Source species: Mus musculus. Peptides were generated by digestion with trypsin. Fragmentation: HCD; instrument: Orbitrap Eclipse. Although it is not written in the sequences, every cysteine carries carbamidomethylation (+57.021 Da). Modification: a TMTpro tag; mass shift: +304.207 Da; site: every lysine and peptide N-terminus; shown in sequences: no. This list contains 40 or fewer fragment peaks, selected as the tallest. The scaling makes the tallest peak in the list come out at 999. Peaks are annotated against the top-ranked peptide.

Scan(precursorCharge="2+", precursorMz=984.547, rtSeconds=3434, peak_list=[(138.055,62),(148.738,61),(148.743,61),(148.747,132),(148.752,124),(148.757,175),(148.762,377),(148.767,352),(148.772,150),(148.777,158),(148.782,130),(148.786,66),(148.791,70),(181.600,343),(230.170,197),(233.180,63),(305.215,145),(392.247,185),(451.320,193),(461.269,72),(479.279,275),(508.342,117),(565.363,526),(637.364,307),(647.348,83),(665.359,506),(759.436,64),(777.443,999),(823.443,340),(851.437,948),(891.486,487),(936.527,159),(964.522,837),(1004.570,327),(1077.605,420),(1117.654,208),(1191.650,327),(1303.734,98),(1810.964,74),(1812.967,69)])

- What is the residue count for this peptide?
  12 residues.

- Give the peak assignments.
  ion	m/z
y1 +K	451.320
y2 +G	508.342
y3 +G	565.363
y5 +PD	777.443
y6 +N	891.486
y7 +I	1004.570
y8 +I	1117.654
y9 +W	1303.734
b1 +S	392.247
b2 +S	479.279
b3 +W	665.359
b4 +W	851.437
b5 +I	964.522
b6 +I	1077.605
b7 +N	1191.650
y5-H2O	759.436
b2-H2O	461.269
b3-H2O	647.348
a3	637.364
a4	823.443
a5	936.527
cleaved tag	305.215

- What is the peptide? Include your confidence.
  SSWWIINPDGGK
Confidence in the match: 99%
Close rivals: none in contention

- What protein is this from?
  Forkhead box protein O3 (Foxo3, Q9WVH4), residues 230 to 241.

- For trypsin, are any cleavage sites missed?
  None were missed.

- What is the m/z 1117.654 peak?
  The peak at m/z 1117.654 is the ion y8, which here means the last 8 residues (IINPDGGK), charge 1+.

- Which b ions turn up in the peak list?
  b1, b2, b3, b4, b5, b6 and b7.